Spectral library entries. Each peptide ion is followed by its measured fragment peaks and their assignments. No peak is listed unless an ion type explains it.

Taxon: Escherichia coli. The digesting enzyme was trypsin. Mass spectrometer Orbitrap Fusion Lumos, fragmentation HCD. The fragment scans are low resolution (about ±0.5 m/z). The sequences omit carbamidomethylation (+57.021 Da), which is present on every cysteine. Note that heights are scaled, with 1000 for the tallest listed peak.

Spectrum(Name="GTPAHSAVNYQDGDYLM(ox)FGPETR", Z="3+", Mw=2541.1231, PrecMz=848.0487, peaks=[(120.14, 145, "immonium F"), (136.11, 1000, "immonium Y"), (175.15, 368, "y1"), (276.21, 310, "y2"), (436.25, 224, "a5"), (464.32, 133, "b5"), (502.31, 320, "y4"), (503.28, 137, "y4+i"), (559.30, 549, "y5"), (560.31, 145, "y5+i"), (622.25, 125, "b7"), (706.36, 536, "y6"), (721.38, 138, "b8"), (835.42, 175, "b9"), (853.40, 229, "y7"), (992.60, 128, "b18^2"), (1060.62, 134, "b20-18^2")])
How sure: 99%